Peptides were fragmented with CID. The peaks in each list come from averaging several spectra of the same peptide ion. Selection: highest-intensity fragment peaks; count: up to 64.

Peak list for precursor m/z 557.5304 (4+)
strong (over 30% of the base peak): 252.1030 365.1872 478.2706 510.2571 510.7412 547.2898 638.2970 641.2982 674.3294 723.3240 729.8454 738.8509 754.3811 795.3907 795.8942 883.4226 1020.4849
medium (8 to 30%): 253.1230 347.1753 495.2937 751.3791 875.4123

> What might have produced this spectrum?
HNIIC(+57.02)IEDLVHEIMTVGPH
Probability: 99%

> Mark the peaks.
| m/z | ion |
|---|---|
| 252.1030 | b2 |
| 253.1230 | y2 |
| 347.1753 | b3-H2O |
| 365.1872 | b3 |
| 478.2706 | b4 |
| 510.2571 | y5 |
| 510.7412 | y9²⁺ |
| 638.2970 | b5 |
| 641.2982 | y6 |
| 674.3294 | y12²⁺ |
| 729.8454 | y13-H2O²⁺ |
| 738.8509 | y13²⁺ |
| 751.3791 | b6 |
| 754.3811 | y7 |
| 795.3907 | y14²⁺ |
| 795.8942 | y14²⁺ isotope |
| 875.4123 | y15²⁺ |
| 883.4226 | y8 |
| 1020.4849 | y9 |

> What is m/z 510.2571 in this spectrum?
m/z 510.2571 is due to y5, that is, the last 5 residues (TVGPH), charge 1+.

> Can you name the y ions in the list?
y2, y5, y6, y7, y8, y9, y12, y13, y14 and y15.

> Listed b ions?
b2, b3, b4, b5 and b6.